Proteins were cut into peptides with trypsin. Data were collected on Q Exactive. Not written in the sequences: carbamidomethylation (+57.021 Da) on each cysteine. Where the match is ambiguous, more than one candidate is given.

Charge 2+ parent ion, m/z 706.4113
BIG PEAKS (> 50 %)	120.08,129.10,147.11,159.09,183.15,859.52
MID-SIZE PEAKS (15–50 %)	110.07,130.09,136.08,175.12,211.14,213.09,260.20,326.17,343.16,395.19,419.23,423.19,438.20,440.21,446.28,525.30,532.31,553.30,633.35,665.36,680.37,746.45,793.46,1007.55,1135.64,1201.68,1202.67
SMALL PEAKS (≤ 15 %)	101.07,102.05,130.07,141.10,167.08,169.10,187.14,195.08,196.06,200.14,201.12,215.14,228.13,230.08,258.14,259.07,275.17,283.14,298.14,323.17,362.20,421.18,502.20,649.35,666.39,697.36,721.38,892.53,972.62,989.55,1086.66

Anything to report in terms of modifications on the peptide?
No, none.

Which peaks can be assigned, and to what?
y1 +K = 147.11; y2 +Q = 275.17; y3 +S = 362.20; y4 +G = 419.23; y5 +L = 532.31; y6 +T = 633.35; y7 +L = 746.45; y8 +L = 859.52; y9 +I = 972.62; y10 +N = 1086.66; y11 +D = 1201.68; b2 +PI = 211.14; b3 +D = 326.17; b4 +N = 440.21; b5 +I = 553.30; b6 +L = 666.39; y1-H2O = 129.10; y1-NH3 = 130.09; y2-NH3 = 258.14; b4-NH3 = 423.19; b6-NH3 = 649.35; a2 = 183.15; a5 = 525.30; internal LT-CO = 187.14; internal NI-CO = 200.14; internal LT = 215.14; internal NI = 228.13; internal DN = 230.08; internal IDN = 343.16; immonium Q = 101.07

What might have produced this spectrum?
PIDNILLTLGSQK
Match probability: 99%

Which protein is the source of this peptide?
Uncharacterized protein (MEDL_33279, A0A8S3SGV8), residues 42 to 54.

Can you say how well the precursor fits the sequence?
Compared with the calculated m/z (706.4114), the error amounts to -0.1 ppm.

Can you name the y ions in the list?
y1, y2, y3, y4, y5, y6, y7, y8, y9, y10 and y11.

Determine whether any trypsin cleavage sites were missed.
No site was missed.